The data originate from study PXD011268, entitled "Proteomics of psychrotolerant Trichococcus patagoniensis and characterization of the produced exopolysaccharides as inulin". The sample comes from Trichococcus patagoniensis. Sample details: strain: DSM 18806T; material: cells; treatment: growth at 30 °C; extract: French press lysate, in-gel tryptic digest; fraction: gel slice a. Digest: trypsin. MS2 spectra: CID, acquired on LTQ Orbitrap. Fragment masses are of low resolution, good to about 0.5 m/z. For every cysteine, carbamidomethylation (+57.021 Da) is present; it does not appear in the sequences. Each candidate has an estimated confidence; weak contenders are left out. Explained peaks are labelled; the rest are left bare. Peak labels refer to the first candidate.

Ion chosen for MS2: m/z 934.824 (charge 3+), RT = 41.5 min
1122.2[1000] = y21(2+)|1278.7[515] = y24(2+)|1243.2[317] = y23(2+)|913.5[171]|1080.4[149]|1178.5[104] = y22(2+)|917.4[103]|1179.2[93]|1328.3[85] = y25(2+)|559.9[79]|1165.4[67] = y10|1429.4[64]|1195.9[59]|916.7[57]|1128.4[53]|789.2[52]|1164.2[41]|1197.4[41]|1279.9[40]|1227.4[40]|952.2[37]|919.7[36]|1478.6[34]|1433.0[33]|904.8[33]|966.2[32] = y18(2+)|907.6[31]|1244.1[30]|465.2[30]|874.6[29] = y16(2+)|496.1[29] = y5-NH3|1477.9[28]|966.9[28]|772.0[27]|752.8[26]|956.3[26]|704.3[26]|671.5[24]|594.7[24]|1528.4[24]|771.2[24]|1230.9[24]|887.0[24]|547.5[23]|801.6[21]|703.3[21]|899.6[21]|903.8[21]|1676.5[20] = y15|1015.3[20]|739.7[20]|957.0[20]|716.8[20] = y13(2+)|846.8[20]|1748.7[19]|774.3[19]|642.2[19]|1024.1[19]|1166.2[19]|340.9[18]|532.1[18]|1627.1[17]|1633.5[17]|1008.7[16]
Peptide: M(ox)VAELPVDALAEDAPVYYKPTAVPAR
Posterior probability: 99%
PTMs: oxidation on M1; Elemental formula: C127H200N30O39S; Monoisotopic mass: 2801.4310 Da; Matched intensity: 53%; Backbone bonds with an ion: 10 of 25; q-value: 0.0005; Source protein: Phosphoribosylformylglycinamidine synthase subunit PurL (purL, A0A2T5IIH5); Position in protein: 367-392; Protein's organism: Trichococcus patagoniensis; Precursor neutral mass: 2801.450 Da